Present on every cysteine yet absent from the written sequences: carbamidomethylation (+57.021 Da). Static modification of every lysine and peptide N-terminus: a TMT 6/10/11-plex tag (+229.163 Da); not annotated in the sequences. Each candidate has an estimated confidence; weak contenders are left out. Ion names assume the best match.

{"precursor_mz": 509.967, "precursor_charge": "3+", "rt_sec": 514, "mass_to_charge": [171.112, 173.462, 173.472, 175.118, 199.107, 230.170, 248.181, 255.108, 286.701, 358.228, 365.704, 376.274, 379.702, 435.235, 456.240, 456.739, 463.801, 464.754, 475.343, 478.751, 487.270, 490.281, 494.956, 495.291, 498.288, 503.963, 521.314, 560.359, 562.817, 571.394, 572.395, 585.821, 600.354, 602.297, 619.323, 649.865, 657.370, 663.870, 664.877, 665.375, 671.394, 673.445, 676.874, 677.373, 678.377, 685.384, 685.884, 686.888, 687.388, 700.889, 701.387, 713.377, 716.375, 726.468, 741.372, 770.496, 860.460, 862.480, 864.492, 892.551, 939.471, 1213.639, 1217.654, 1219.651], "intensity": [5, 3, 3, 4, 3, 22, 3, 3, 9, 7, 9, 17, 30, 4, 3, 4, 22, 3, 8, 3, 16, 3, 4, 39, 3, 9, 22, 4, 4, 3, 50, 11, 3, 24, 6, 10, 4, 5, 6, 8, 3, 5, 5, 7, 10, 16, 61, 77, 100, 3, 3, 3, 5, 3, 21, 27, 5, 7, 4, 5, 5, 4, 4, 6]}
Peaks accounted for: 376.274 [y1+ +K]; 475.343 [y2+ +V]; 572.395 [y3+ +P]; 286.701 [y3++]; 673.445 [y4+ +T]; 770.496 [y5+ +P]; 463.801 [y6++ +R]; 521.314 [y7++ +D]; 358.228 [b1+ +Q]; 487.270 [b2+ +E]; 602.297 [b3+ +D]; 379.702 [b4++ +R]; 478.751 [b6++ +PT]; 741.372 [b4-NH3+]; 939.471 [b6-NH3+]; 503.963 [prec-H2O+++]; 230.170 [intact tag]
Candidate peptides:
  QEDRPTPVK (0.99)
Chemical formula: C61[13C]8H116N16[15N]2O20; Calculated monoisotopic mass: 1526.8822 Da; Matched intensity: 38%; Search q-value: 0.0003; Source protein: Putative actin binding protein (CTHT_0059400, G0SER2); Residues: 283-291; Species: Chaetomium thermophilum; Neutral mass: 1526.879 Da

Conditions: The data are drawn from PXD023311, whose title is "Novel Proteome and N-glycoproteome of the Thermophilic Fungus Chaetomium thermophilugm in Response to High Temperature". The specimen is from Thermochaetoides thermophila. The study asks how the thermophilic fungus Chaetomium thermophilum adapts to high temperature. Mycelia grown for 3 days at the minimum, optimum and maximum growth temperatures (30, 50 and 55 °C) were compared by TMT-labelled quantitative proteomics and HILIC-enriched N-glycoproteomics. The sample: strain: CGMCC 3.17990; material: mycelium; medium: CCM medium; time: 3 days growth; temperature: 30, 50 and 55 °C mixed in one TMT set; fraction: 12. The proteins had been digested by trypsin. Mass spectrometer: Q Exactive Plus. Fragmentation method: HCD.